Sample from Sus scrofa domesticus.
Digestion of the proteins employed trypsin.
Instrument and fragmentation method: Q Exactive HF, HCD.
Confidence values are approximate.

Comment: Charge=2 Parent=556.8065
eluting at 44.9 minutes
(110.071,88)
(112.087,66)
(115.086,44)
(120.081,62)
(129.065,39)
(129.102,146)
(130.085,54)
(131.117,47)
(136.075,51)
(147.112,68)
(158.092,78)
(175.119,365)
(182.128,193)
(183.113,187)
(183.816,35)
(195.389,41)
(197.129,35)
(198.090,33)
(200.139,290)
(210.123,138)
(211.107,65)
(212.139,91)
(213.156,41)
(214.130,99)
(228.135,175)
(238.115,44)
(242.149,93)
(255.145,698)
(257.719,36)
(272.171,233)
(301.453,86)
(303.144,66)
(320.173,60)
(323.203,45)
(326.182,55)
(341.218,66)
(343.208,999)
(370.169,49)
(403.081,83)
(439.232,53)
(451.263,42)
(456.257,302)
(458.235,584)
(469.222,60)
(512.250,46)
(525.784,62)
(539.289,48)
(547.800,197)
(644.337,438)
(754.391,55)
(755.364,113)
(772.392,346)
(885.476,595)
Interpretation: QVLQSTPSPR
Chance of being right: 0.99
Modifications: none; Formula: C47H81N15O16; Calculated mass: 1111.5986 Da; Intensity explained: 56%; Bond coverage: 6 of 9; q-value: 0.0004; Neutral mass: 1111.598 Da
Peaks accounted for: y2-NH3 = 255.145 | y8 = 885.476 | y6 = 644.337 | y1 = 175.119 | y7 = 772.392 | y4 = 456.257 | a2 = 200.139 | y2 = 272.171 | prec-H2O^2 = 547.800 | b2 = 228.135 | b2-H2O = 210.123 | y7-NH3 = 755.364 | int LQ = 242.149 | y1-NH3 = 158.092 | imm. R-NH3 = 112.087 | b3 = 341.218 | b2-NH3 = 211.107 | y7-H2O = 754.391 | y4-NH3 = 439.232 | b5-NH3 = 539.289 | b3-H2O = 323.203 | b4-H2O = 451.263